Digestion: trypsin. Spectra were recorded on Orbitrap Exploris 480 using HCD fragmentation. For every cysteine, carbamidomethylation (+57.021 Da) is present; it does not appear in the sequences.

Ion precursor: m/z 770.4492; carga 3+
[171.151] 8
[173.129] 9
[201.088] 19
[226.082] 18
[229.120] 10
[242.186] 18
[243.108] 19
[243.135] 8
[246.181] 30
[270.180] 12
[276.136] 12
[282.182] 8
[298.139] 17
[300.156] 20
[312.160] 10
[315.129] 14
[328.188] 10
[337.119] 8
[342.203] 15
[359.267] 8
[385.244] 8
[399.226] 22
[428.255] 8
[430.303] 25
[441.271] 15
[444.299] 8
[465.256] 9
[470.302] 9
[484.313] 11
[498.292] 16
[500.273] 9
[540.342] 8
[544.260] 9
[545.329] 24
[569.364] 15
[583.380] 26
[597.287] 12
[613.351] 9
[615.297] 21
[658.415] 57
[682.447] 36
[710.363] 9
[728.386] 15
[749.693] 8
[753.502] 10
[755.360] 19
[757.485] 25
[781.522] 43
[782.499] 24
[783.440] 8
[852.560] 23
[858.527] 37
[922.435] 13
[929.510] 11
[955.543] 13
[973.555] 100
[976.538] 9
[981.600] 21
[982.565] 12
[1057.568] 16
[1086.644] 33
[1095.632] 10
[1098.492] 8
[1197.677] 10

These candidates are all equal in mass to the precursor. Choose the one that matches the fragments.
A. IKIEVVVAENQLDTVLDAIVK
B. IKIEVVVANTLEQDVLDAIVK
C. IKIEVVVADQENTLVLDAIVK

A, i.e. IKIEVVVAENQLDTVLDAIVK. For the b and y ions, the match counts are 17 for A, 12 for B and 13 for C.

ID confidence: 0.99
Peaks accounted for: 246.181 y_2, 359.267 y_3, 430.303 y_4, 545.329 y_5, 658.415 y_6, 757.485 y_7, 858.527 y_8, 973.555 y_9, 1086.644 y_10, 242.186 b_2, 484.313 b_4, 583.380 b_5, 682.447 b_6, 781.522 b_7, 852.560 b_8, 981.600 b_9, 1095.632 b_10, 955.543 y_9-H2O, 1197.677 y_11-NH3, 201.088 internal AE, 229.120 internal EV, 243.108 internal NQ, 243.135 internal IE, 270.180 internal VVA, 300.156 internal VAE, 315.129 internal AEN, 328.188 internal EVV, 342.203 internal IEV, 399.226 internal VVAE, 441.271 internal IEVV